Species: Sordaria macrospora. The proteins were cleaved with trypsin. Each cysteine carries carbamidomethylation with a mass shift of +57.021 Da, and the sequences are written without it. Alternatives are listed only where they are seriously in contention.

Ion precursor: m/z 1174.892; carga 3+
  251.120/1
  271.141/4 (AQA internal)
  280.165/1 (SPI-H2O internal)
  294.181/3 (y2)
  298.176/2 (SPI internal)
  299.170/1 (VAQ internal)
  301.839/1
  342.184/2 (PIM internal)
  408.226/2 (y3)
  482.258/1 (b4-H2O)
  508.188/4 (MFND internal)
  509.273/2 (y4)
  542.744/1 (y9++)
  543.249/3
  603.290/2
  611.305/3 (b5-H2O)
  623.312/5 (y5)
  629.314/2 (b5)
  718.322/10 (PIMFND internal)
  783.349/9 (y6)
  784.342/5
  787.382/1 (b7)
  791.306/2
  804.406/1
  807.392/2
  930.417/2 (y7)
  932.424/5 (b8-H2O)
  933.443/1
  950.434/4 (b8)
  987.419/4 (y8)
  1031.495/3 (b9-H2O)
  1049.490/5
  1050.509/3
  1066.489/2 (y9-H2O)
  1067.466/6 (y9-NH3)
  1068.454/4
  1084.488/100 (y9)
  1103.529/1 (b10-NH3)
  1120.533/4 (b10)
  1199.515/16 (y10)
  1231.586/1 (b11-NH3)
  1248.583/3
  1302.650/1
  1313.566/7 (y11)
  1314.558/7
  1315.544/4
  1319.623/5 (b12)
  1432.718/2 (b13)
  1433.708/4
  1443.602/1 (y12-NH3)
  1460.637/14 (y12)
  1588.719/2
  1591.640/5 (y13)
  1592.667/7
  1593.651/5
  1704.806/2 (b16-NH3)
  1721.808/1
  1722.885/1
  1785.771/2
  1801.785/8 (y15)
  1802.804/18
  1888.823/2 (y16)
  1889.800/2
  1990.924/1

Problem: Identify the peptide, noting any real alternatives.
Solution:
#1 ELKEETGYVAQALTTSPIMFNDPGFCNTNFK, 99%

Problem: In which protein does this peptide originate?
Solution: Nudix hydrolase domain-containing protein (SMACR_01238, A0A8S8ZIQ3), residues 105 to 135.

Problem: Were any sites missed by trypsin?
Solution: Cleavage did not occur after K3; the total is 1.